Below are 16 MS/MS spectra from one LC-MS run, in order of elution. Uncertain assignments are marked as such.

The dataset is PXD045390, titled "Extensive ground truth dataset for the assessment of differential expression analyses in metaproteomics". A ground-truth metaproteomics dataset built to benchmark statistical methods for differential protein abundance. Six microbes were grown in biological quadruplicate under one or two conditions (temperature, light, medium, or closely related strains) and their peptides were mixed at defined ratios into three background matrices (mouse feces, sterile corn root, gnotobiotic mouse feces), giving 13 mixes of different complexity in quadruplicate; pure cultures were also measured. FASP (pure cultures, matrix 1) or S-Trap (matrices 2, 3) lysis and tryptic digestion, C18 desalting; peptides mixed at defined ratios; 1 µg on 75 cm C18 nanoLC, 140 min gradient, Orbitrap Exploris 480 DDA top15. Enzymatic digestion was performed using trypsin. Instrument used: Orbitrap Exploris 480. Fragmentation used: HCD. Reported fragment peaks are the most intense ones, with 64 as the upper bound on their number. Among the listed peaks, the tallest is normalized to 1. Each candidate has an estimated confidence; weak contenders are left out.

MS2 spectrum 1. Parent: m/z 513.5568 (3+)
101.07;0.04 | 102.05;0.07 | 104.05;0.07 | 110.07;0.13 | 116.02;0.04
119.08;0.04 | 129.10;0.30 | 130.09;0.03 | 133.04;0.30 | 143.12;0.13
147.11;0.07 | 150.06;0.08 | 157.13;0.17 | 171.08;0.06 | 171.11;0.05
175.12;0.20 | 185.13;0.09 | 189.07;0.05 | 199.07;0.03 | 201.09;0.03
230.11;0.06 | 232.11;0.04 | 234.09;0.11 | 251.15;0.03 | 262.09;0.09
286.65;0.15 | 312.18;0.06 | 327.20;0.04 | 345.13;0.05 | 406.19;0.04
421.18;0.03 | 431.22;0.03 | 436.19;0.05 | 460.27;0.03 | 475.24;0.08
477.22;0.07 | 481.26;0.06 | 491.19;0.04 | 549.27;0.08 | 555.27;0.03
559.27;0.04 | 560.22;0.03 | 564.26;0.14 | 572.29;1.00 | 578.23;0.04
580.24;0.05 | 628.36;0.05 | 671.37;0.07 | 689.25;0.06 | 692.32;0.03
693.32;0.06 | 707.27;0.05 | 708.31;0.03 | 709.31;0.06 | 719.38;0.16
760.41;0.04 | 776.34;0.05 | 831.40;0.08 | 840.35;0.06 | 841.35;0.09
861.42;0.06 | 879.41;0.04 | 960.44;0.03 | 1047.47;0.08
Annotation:
175.12,y1 +R
312.18,y2 +H
475.24,y3 +Y
572.29,y4 +P
286.65,y4(2+)
671.37,y5 +V
831.40,y6 +C[+57.0215]
960.44,y7 +E
1047.47,y8 +S
262.09,b2 +C[+57.0215]T
491.19,b4 +TQ
578.23,b5 +S
707.27,b6 +E
555.27,y4-NH3
345.13,b3-H2O
560.22,b5-H2O
689.25,b6-H2O
133.04,a1
234.09,a2
230.11,TQ internal
101.07,immonium Q
102.05,immonium E
110.07,immonium H
Best candidate: C[+57.0215]TTQSEC[+57.0215]VPYHR via the M+1 peak, secure
Monoisotopic mass: 1536.6449 Da
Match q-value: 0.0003

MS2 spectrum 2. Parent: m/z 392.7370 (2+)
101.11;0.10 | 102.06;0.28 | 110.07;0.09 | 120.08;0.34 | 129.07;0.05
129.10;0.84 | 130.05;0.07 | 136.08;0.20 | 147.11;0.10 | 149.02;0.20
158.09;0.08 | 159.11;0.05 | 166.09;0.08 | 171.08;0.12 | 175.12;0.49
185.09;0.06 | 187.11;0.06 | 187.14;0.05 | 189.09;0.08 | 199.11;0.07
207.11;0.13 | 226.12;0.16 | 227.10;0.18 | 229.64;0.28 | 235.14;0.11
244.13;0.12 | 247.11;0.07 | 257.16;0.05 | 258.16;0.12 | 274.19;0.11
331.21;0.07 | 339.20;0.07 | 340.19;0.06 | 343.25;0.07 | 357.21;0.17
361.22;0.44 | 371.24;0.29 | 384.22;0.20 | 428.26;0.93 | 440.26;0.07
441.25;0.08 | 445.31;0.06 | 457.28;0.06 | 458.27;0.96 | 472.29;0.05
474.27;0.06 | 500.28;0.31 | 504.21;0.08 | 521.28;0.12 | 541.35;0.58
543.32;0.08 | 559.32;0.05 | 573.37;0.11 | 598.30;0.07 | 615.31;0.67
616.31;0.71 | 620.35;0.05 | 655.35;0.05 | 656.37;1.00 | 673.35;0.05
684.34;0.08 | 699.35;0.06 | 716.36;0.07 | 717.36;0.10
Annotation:
175.12,y1 +R
274.19,y2 +V
331.21,y3 +G
428.26,y4 +P
541.35,y5 +L
656.37,y6 +D
244.13,b2 +KD
357.21,b3 +L
158.09,y1-NH3
257.16,y2-NH3
226.12,b2-H2O
227.10,b2-NH3
339.20,b3-H2O
340.19,b3-NH3
101.11,a1
384.22,parent-NH3(2+)
Best candidate: KDLPGVR, secure
Monoisotopic mass: 783.4603 Da
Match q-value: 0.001

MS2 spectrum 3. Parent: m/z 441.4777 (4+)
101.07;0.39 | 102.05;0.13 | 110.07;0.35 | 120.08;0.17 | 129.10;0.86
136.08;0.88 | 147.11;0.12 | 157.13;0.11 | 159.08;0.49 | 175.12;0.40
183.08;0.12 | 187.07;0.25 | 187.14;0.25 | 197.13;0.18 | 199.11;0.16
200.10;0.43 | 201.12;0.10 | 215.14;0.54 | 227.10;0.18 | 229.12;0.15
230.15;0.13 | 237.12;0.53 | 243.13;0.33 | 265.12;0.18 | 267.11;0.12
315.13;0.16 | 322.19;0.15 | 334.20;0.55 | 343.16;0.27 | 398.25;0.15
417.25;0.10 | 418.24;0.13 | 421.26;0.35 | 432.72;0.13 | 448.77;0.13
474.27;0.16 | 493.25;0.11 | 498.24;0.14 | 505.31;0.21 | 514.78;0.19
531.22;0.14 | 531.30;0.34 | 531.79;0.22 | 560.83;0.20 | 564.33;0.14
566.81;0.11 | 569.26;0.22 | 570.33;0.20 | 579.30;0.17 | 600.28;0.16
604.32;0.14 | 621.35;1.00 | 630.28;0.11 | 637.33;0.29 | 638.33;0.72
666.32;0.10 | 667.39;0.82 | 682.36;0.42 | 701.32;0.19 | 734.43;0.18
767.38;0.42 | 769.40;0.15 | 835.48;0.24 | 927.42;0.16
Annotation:
147.11,y1 +K
564.33,y4 +NFR
621.35,y5 +G
734.43,y6 +I
835.48,y7 +T
418.24,y7(2+)
566.81,y10(2+) +APE
265.12,b2 +TY
531.22,b4 +EH
701.32,b6 +VA
927.42,b8 +PE
129.10,y1-H2O
604.32,y5-NH3
237.12,a2
102.05,immonium E
110.07,immonium H
120.08,immonium F
136.08,immonium Y
Best candidate: TYEHVAPETIGNFRK via the M+1 peak, secure
Monoisotopic mass: 1760.8846 Da
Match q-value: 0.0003

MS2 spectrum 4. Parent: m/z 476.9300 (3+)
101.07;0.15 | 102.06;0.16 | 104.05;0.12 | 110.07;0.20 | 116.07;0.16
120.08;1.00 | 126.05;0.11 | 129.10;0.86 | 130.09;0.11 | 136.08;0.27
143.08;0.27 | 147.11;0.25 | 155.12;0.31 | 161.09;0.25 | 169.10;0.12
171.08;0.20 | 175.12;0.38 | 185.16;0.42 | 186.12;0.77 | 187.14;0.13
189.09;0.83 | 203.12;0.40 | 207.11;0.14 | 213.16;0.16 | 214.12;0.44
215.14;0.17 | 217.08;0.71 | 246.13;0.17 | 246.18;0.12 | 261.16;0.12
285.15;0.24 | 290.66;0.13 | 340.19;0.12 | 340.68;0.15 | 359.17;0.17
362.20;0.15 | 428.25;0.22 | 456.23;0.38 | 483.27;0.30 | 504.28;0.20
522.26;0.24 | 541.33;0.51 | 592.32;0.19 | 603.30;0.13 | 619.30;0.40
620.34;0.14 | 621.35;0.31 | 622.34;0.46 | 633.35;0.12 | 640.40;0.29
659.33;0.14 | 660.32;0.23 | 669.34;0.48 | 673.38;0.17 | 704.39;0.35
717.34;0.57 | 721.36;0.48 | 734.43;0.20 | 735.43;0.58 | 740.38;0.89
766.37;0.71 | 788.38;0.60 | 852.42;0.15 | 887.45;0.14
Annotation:
175.12,y1 +R
456.23,y4 +GHS
603.30,y5 +F
660.32,y6 +G
717.34,y7 +G
359.17,y7(2+)
788.38,y8 +A
887.45,y9 +V
428.25,b4
541.33,b5 +L
640.40,b6 +V
285.15,VAGG internal
110.07,immonium H
120.08,immonium F
Best candidate: KADLLVAGGFGHSR via the M+1 peak, secure
Monoisotopic mass: 1426.7681 Da
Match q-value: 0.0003

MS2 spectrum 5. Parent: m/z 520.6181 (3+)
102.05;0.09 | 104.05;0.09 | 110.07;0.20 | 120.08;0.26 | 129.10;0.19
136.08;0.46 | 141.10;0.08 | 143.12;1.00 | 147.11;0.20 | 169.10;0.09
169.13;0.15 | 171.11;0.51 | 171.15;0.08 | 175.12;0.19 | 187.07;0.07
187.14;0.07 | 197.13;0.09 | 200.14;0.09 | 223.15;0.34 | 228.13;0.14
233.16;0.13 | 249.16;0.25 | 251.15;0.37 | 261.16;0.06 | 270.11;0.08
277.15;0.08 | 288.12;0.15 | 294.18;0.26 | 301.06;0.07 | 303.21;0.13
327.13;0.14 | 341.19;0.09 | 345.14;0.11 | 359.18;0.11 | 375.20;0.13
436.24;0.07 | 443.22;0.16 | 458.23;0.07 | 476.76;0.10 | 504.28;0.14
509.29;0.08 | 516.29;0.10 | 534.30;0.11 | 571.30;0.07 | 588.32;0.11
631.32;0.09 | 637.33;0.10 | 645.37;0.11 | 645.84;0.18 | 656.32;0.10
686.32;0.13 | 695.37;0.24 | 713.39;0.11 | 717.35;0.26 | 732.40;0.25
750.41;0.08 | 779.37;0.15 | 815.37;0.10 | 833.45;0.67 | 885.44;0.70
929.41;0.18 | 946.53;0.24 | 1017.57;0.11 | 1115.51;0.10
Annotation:
175.12,y1 +R
303.21,y2 +K
645.37,y6
732.40,y7 +S
833.45,y8 +T
946.53,y9 +I
1017.57,y10 +A
509.29,y10(2+)
588.32,y12(2+) +GT
645.84,y13(2+) +N[+0.9840]
695.37,y14(2+) +V
171.11,b2 +AV
637.33,y13-NH3(2+)
143.12,a2
345.14,N[+0.9840]GTA internal
Best candidate: AVVN[+0.9840]GTAITSGDVAKR, probable
Monoisotopic mass: 1558.8315 Da

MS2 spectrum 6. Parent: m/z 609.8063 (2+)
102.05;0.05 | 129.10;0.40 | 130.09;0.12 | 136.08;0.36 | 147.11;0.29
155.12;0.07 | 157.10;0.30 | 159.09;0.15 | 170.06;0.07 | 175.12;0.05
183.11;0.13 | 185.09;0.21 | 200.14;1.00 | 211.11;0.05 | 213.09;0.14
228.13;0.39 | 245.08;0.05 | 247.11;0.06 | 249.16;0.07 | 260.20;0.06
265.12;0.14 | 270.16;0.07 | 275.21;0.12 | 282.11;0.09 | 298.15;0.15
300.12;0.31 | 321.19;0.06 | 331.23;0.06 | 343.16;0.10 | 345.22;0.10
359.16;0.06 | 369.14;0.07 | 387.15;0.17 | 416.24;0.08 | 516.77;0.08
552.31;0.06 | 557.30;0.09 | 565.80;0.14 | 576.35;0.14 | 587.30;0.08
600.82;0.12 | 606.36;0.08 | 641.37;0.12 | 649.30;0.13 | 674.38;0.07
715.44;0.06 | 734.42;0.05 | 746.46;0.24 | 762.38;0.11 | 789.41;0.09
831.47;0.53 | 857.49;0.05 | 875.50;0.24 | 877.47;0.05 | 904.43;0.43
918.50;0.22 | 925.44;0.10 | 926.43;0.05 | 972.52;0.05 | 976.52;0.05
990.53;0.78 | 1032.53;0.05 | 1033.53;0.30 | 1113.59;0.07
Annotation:
147.11,y1 +K
260.20,y2 +L
331.23,y3 +A
606.36,y5 +FQ
734.42,y6 +Q
831.47,y7 +P
416.24,y7(2+)
918.50,y8 +S
1033.53,y9 +D
565.80,y10(2+) +P
185.09,b2 +SP
300.12,b3 +D
387.15,b4 +S
129.10,y1-H2O
130.09,y1-NH3
282.11,b3-H2O
369.14,b4-H2O
157.10,a2
359.16,a4
Best candidate: SPDSPQFQALK via the M+1 peak, probable
Monoisotopic mass: 1216.6088 Da
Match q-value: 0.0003

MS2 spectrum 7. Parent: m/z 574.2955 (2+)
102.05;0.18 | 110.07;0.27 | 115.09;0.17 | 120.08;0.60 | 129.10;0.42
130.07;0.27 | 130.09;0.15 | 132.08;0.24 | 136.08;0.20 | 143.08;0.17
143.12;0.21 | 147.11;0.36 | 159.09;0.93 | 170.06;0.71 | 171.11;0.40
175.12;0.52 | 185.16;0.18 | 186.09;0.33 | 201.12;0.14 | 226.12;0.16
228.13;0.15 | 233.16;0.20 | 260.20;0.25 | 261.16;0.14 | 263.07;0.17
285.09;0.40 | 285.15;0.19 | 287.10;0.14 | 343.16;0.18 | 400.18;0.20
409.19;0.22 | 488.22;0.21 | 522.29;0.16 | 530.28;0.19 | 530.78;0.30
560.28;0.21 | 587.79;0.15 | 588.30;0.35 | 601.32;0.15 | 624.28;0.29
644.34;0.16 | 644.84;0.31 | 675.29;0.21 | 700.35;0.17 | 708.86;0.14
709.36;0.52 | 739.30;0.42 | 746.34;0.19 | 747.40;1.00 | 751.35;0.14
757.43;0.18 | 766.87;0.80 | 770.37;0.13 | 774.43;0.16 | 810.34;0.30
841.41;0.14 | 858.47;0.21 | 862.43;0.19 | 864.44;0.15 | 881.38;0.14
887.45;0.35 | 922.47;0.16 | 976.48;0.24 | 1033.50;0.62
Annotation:
147.11,y1 +K
260.20,y2 +L
522.29,y4 +FD
747.40,y6 +PQ
862.43,y7 +D
976.48,y8 +N
1033.50,y9 +G
171.11,b2 +IG
285.15,b3 +N
400.18,b4 +D
129.10,y1-H2O
130.09,y1-NH3
143.12,a2
287.10,GND internal
488.22,DPQF internal
120.08,immonium F
Best candidate: IGNDPQFDLK via the M+1 peak, secure
Monoisotopic mass: 1145.5717 Da
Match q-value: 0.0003

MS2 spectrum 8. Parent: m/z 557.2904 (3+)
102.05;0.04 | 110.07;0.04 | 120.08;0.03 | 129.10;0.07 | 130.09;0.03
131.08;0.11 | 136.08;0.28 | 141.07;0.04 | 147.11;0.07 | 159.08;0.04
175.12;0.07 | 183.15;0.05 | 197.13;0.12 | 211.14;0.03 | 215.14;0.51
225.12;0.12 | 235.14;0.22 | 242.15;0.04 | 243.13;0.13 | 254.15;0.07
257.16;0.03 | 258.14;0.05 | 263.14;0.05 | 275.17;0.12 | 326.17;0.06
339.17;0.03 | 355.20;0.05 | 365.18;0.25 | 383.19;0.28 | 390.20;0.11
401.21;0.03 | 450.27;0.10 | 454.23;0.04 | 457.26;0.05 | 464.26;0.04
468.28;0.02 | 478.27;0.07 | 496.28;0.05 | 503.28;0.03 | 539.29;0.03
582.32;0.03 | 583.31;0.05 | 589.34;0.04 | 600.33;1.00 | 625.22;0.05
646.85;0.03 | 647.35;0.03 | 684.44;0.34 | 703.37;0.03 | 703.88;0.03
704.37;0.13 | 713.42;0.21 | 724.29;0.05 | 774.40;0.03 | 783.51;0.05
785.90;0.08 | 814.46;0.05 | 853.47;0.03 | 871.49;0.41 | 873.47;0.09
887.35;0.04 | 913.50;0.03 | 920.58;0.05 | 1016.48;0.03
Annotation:
175.12,y1 +R
684.44,y6
783.51,y7 +V
920.58,y8 +H
589.34,y11(2+) +AGE
646.85,y12(2+) +D
704.37,y13(2+) +N[+0.9840]
785.90,y14(2+) +Y
263.14,b2 +VY
887.35,b8
235.14,a2
102.05,immonium E
110.07,immonium H
136.08,immonium Y
647.35,y12(2+) iso1
Best candidate: VYN[+0.9840]DAGEHVPVTVLR, secure
Monoisotopic mass: 1668.8471 Da
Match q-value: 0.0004

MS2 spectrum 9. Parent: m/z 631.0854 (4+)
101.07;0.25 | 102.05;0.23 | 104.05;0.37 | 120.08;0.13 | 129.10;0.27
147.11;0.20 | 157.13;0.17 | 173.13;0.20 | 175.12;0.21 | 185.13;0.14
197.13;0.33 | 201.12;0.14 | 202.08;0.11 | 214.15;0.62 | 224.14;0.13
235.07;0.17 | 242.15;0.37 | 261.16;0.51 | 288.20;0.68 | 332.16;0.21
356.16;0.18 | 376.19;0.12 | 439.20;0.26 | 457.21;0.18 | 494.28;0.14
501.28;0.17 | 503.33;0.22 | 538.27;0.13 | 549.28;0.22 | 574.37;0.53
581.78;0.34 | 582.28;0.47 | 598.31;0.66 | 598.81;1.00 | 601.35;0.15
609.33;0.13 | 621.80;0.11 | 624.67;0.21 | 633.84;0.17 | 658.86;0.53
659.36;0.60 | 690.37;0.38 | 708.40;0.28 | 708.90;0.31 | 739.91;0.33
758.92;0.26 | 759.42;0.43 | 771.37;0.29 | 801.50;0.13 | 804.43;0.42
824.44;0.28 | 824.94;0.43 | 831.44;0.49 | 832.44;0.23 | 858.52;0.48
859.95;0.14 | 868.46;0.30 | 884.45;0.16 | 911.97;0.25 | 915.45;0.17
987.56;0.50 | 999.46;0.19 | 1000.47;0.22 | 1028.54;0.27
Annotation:
175.12,y1 +R
288.20,y2 +L
633.84,y10(2+)
690.37,y11(2+) +I
739.91,y12(2+) +V
804.43,y13(2+) +E
868.46,y14(2+) +Q
911.97,y15(2+) +S
242.15,b2 +QL
859.95,y14-NH3(2+)
224.14,b2-H2O
609.33,b6-H2O
101.07,a1
214.15,a2
102.05,immonium E
Best candidate: QLALSNASQEVINVHDRIEDLR via the M+1 peak, probable
Monoisotopic mass: 2519.3092 Da
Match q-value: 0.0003

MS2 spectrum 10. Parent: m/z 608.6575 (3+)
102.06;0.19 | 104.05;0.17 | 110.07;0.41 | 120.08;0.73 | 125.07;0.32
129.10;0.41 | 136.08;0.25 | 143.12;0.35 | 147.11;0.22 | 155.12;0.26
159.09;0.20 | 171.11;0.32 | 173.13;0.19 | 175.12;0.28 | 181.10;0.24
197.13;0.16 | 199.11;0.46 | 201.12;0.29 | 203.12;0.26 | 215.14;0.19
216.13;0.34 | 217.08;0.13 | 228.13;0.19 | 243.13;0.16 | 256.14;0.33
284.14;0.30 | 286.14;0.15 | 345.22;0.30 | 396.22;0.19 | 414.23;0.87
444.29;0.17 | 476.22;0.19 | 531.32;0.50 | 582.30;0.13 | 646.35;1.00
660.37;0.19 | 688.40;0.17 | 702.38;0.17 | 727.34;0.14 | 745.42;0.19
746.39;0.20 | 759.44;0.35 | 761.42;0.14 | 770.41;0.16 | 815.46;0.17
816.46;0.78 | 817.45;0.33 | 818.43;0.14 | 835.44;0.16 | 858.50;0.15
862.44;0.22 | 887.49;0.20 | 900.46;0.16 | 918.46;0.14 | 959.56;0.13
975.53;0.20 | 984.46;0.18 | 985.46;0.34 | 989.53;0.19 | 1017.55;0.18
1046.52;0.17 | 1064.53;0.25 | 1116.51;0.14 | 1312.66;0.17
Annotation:
175.12,y1 +R
345.22,y3 +GI
444.29,y4 +V
531.32,y5 +S
646.35,y6 +D
759.44,y7 +L
816.46,y8 +G
887.49,y9 +A
217.08,b2 +ES
835.44,b8
1064.53,b11 +TAG
746.39,b7-H2O
918.46,b9-H2O
1046.52,b11-H2O
102.06,a1
286.14,a3
110.07,immonium H
Best candidate: ESPIHSLATAGLDSVGIR via the M+1 peak, secure
Monoisotopic mass: 1821.9585 Da
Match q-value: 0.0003

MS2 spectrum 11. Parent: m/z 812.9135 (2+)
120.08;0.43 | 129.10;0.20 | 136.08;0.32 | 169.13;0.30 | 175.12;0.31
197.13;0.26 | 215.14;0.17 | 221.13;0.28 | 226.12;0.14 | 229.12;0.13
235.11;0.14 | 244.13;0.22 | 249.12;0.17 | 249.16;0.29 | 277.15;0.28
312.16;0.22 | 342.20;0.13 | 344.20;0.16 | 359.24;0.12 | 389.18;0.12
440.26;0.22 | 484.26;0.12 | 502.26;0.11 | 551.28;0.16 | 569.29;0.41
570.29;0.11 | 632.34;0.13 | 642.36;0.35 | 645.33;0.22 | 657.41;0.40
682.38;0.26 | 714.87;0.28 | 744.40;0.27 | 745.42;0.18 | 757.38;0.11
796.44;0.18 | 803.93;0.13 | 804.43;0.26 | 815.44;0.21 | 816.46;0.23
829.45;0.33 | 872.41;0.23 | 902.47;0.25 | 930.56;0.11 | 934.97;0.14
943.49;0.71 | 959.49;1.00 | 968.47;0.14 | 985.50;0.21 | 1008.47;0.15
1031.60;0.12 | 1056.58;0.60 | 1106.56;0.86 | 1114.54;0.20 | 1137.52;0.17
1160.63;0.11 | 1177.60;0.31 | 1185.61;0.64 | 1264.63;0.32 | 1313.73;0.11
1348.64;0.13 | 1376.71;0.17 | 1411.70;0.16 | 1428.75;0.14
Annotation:
175.12,y1 +R
632.34,y6
745.42,y7 +L
816.46,y8 +A
249.12,b2 +TF
221.13,a2
120.08,immonium F
Best candidate: TFSEETLALAETGVR via the M+1 peak, outside chance / TFSEETIALAETGVR via the M+1 peak, outside chance / QVPDEGHRIM[+15.9949]SAIR, outside chance

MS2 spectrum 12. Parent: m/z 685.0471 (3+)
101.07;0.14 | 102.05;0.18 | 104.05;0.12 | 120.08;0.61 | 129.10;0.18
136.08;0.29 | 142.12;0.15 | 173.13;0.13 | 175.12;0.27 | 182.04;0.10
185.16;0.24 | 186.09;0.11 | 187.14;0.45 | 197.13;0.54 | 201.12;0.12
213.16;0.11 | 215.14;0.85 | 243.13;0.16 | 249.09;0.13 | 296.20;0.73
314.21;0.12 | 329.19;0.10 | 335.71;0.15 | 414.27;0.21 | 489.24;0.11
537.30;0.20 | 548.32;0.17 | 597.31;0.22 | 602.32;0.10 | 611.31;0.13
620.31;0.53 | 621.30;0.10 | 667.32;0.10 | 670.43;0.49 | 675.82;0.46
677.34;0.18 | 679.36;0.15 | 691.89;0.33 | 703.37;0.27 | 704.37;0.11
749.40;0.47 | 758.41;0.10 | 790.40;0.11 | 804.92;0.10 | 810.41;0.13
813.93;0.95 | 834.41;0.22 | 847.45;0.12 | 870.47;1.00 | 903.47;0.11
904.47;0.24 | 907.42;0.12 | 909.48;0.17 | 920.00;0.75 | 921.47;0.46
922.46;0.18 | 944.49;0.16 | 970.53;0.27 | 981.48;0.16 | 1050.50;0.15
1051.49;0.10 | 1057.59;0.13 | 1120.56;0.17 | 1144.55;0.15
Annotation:
175.12,y1 +R
670.43,y6
335.71,y6(2+)
691.89,y12(2+)
749.40,y13(2+) +N[+0.9840]
813.93,y14(2+) +E
870.47,y15(2+) +I
920.00,y16(2+) +V
970.53,y17(2+) +T
215.14,b2 +LT
314.21,b3 +V
804.92,y14-H2O(2+)
197.13,b2-H2O
296.20,b3-H2O
187.14,a2
679.36,parent-NH3(3+)
173.13,TV-CO internal
185.16,VI-CO internal
201.12,TV internal
213.16,VI internal
243.13,IE internal
101.07,immonium Q
102.05,immonium E
Best candidate: LTVIEN[+0.9840]GREEQLPLTLAR, probable
Monoisotopic mass: 2052.1215 Da
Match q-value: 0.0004

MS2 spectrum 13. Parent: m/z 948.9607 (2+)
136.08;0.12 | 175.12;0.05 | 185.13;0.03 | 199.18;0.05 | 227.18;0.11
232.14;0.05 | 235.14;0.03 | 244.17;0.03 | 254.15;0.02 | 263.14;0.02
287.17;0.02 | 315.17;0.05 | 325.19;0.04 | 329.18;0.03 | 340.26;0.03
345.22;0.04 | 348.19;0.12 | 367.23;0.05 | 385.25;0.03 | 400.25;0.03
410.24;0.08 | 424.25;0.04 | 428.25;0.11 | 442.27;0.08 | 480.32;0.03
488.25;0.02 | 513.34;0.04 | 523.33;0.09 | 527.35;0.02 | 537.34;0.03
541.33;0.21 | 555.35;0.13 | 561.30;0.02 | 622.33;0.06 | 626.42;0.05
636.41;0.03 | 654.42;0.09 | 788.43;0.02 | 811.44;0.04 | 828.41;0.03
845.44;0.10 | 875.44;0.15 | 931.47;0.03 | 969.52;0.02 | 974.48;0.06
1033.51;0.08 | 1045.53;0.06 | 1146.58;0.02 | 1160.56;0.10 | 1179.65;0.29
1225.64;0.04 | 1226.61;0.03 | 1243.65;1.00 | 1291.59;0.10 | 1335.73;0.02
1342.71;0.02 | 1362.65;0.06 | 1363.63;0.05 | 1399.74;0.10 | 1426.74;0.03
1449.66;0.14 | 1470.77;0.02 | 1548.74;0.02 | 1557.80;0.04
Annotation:
175.12,y1 +R
232.14,y2 +G
345.22,y3 +I
561.30,y5 +TD
788.43,y8 +GGL
845.44,y9 +G
974.48,y10 +E
1045.53,y11 +A
1160.56,y12 +D
1291.59,y13 +M
1362.65,y14 +A
1449.66,y15 +S
1548.74,y16 +V
185.13,b2 +LA
348.19,b3 +Y
828.41,y9-NH3
329.18,GGLT internal
136.08,immonium Y
Best candidate: LAYVSAMDAEGGGLTDIGR via the M+1 peak, secure
Monoisotopic mass: 1894.9095 Da
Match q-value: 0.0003

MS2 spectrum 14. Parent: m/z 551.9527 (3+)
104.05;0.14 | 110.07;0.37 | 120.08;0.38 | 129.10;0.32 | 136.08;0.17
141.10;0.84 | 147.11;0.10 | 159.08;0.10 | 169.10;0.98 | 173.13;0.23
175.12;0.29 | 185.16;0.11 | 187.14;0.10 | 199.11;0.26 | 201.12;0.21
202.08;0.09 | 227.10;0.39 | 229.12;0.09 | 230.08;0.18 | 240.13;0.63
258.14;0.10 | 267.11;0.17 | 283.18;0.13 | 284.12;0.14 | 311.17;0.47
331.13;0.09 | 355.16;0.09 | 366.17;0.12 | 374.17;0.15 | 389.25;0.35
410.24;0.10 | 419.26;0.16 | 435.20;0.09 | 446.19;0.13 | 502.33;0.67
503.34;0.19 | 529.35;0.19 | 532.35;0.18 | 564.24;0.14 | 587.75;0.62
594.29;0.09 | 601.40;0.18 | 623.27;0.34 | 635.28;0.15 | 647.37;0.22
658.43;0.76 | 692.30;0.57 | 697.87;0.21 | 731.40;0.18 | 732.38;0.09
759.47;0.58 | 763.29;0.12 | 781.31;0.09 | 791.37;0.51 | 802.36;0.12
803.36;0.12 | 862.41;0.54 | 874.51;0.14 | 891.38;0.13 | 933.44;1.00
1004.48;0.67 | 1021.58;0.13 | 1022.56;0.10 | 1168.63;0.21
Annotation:
175.12,y1 +R
389.25,y3 +TL
502.33,y4 +I
601.40,y5 +V
658.43,y6 +G
759.47,y7 +T
230.08,b2 +ND
331.13,b3 +T
781.31,b7
763.29,b7-H2O
202.08,a2
240.13,TGV-H2O internal
258.14,TGV internal
136.08,immonium Y
Best candidate: NDTEYGTLTGVITLR via the M+1 peak, secure
Monoisotopic mass: 1651.8417 Da
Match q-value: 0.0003

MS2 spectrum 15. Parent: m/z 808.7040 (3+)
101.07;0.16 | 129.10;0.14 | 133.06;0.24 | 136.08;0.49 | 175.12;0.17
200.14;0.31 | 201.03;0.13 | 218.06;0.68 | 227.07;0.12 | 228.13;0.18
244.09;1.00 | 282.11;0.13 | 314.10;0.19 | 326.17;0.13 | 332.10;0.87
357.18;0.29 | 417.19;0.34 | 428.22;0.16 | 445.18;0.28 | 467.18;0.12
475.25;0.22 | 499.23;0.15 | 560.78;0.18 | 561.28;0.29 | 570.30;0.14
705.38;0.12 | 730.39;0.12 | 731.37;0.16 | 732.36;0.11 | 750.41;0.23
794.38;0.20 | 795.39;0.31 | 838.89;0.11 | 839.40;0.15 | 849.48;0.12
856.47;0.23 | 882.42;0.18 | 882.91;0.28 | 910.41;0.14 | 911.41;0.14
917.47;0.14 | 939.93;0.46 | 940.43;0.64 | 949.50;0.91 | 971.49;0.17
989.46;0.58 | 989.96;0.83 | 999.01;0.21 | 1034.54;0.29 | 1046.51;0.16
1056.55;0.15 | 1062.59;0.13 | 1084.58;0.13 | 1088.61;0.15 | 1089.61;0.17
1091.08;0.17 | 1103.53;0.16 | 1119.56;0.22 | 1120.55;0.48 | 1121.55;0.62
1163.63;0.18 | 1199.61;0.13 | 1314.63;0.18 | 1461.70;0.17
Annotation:
175.12,y1 +R
570.30,y4 +FFT
856.47,y7 +TGK
971.49,y8 +D
1084.58,y9 +L
1199.61,y10 +D
1314.63,y11 +D
1461.70,y12 +F
838.89,y14(2+) +SQ
882.42,y15(2+) +S
939.93,y16(2+) +D
989.46,y17(2+) +V
218.06,b2 +GC[+57.0215]
332.10,b3 +N
445.18,b4 +I
417.19,a4
101.07,immonium Q
839.40,y14(2+) iso1
882.91,y15(2+) iso1
940.43,y16(2+) iso1
989.96,y17(2+) iso1
Best candidate: GC[+57.0215]NIVDSSQFDDLDTGKFFTR via the M+2 peak, secure
Monoisotopic mass: 2421.0907 Da
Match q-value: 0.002

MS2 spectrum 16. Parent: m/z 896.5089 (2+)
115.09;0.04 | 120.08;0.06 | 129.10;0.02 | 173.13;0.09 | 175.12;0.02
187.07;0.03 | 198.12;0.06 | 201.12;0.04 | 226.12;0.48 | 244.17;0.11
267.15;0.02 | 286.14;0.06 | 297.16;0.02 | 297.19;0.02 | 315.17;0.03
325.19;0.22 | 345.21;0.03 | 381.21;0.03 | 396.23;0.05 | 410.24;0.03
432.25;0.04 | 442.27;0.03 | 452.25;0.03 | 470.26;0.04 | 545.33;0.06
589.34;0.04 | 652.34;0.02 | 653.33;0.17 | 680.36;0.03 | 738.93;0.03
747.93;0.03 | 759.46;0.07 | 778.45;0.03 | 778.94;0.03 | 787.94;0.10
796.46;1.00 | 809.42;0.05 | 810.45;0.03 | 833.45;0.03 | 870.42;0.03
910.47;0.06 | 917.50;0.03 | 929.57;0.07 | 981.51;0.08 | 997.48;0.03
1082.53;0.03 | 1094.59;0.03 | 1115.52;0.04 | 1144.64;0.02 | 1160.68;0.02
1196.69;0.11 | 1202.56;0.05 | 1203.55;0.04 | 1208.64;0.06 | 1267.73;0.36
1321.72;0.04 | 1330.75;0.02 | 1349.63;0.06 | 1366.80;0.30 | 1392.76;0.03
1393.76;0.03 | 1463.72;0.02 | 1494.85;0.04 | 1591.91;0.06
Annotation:
244.17,y2 +PK
345.21,y3 +T
432.25,y4 +S
545.33,y5 +L
759.46,y7 +TI
929.57,y9 +GI
1196.69,y12 +N[-17.0265]GL
1267.73,y13 +A
1366.80,y14 +V
1494.85,y15 +Q
747.93,y15(2+)
1591.91,y16 +P
796.46,y16(2+)
201.12,b2 +SI
129.10,y1-H2O
738.93,y15-H2O(2+)
787.94,y16-NH3(2+)
173.13,a2
198.12,PQ-CO internal
226.12,PQ internal
286.14,STP internal
325.19,PQV internal
396.23,PQVA internal
Best candidate: SIPQVAN[-17.0265]GLGITILSTPK, favoured